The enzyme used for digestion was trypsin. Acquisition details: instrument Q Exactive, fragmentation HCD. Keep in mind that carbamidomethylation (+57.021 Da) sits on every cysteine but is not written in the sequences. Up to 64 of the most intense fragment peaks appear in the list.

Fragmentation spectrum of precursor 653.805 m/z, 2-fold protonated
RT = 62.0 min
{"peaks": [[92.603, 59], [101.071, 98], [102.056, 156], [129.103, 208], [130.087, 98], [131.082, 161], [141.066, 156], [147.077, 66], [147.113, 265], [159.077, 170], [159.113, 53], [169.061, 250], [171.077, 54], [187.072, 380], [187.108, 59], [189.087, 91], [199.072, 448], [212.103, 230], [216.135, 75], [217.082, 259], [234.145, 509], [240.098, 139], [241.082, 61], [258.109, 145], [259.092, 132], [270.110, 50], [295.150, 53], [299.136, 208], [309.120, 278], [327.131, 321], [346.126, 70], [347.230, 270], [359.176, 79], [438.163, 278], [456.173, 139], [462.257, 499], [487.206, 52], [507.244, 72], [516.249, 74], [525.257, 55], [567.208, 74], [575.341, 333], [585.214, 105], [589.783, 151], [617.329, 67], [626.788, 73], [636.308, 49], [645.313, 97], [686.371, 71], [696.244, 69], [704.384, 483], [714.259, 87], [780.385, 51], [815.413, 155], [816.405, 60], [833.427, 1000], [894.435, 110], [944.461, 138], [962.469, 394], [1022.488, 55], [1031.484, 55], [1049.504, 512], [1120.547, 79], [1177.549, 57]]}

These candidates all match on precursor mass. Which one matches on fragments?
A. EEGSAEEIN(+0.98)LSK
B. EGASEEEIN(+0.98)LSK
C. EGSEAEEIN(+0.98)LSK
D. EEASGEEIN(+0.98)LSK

Candidate B: EGASEEEIN(+0.98)LSK.

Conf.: 99%
Interpreted peaks:
mz,ion
147.113,y(1)
234.145,y(2)
347.230,y(3)
462.257,y(4)
575.341,y(5)
704.384,y(6)
833.427,y(7)
962.469,y(8)
1049.504,y(9)
525.257,y(9)++
1120.547,y(10)
187.072,b(2)
258.109,b(3)
129.103,y(1)-H2O
130.087,y(1)-NH3
216.135,y(2)-H2O
686.371,y(6)-H2O
815.413,y(7)-H2O
816.405,y(7)-NH3
944.461,y(8)-H2O
1031.484,y(9)-H2O
516.249,y(9)-H2O++
169.061,b(2)-H2O
240.098,b(3)-H2O
327.131,b(4)-H2O
456.173,b(5)-H2O
585.214,b(6)-H2O
714.259,b(7)-H2O
102.056,a(1)
159.077,a(2)
189.087,int SE-CO
199.072,int SE-H2O
217.082,int SE
241.082,int EE-H2O
259.092,int EE
346.126,int SEE
487.206,int EEIN(+0.98)